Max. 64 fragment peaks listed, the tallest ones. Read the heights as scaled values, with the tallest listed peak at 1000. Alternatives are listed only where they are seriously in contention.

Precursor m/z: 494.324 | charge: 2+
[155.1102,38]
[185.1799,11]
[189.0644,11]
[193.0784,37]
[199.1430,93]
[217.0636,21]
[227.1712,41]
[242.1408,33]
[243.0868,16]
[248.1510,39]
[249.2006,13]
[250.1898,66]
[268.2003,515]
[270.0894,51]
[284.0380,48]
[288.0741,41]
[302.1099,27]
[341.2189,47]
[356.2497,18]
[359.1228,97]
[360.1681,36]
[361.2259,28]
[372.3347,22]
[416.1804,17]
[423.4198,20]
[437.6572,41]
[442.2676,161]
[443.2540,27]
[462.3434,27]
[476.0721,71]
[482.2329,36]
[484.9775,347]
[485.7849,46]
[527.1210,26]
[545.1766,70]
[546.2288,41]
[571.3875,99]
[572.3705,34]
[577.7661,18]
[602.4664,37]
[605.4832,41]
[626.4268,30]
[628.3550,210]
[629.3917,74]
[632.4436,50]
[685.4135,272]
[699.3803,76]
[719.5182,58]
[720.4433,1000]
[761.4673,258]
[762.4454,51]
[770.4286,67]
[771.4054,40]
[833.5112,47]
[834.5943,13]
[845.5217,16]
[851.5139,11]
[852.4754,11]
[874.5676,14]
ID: LIEK[Label:13C(6)15N(2)]LDIK[Label:13C(6)15N(2)] (confidence 99%)
Matched intensity: 40%; Bond coverage: 5 of 7; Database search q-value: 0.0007; Protein: Elongation factor 2 (EEF2, P13639); Protein positions: 315-322; Organism: Homo sapiens; Measured neutral mass: 986.633 Da
Assigned peaks: 720.44 is b6, 268.20 is y2, 761.47 is y6, 632.44 is y5, 833.51 is b7, 227.17 is b2, 874.57 is y7

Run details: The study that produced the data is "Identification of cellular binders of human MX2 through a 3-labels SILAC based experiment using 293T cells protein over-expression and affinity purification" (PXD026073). Sample from Homo sapiens. Sample conditions: strain: 293T; material: cell lysate; extract: streptavidin affinity purification. The digest was prepared with trypsin. Recorded on LTQ Orbitrap Velos. Charge deconvolution was applied to those fragments whose charge was readable.